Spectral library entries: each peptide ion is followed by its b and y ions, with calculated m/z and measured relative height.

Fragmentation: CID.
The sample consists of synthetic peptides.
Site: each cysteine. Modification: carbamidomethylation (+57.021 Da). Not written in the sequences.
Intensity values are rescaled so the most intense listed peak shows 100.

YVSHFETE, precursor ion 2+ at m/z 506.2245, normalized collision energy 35
148.060 10 y_1
249.108 46 y_2
263.139 24 b_2
317.653 2 b_5^2
350.171 2 b_3
375.159 4 y_6^2
378.151 4 y_3
382.174 4 b_6^2
424.693 6 y_7^2
432.698 25 b_7^2
487.230 11 b_4
525.219 5 y_4
634.298 9 b_5
662.278 3 y_5
749.310 100 y_6
763.341 92 b_6
848.378 4 y_7
864.389 93 b_7

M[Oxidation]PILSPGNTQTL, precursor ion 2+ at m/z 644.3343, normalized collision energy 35
233.150 28 y_2
245.095 7 b_2
358.180 14 b_3
361.208 7 y_3
462.256 14 y_4
471.264 74 b_4
558.296 95 b_5
576.299 5 y_5
633.320 9 y_6
712.370 7 b_7
730.373 100 y_7
817.405 77 y_8
826.413 23 b_8
927.460 19 b_9
930.489 16 y_9
1043.573 5 y_10
1055.519 60 b_10
1156.567 5 b_11

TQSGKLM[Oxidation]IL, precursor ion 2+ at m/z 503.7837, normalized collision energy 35
230.114 43 b_2
245.186 16 y_2
317.146 5 b_3
374.167 5 b_4
381.694 9 b_7^2
389.231 6 y_7^2
392.221 4 y_3
438.236 61 b_8^2
453.260 3 y_8^2
615.346 2 b_6
690.422 13 y_6
762.381 16 b_7
777.454 100 y_7
875.466 7 b_8

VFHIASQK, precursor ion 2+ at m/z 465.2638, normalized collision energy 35
147.113 2 y_1
247.144 5 b_2
275.171 1 y_2
342.195 100 y_6^2
362.203 7 y_3
384.203 21 b_3
415.730 20 y_7^2
433.241 20 y_4
497.287 7 b_4
546.325 25 y_5
568.324 6 b_5
655.356 2 b_6
683.383 31 y_6
783.415 4 b_7
830.452 2 y_7

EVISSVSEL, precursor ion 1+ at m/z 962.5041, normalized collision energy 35
342.202 6 b_3
348.177 4 y_3
429.234 12 b_4
447.245 4 y_4
516.266 12 b_5
534.277 19 y_5
615.335 75 b_6
621.309 50 y_6
702.367 37 b_7
734.393 50 y_7
831.409 100 b_8

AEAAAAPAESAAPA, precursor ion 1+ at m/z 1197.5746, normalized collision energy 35
485.235 2 b_6
653.325 1 b_8
713.346 10 y_8
782.368 4 b_9
784.384 2 y_9
869.400 12 b_10
940.437 31 b_11
1011.474 100 b_12
1108.527 4 b_13
1126.537 2 y_13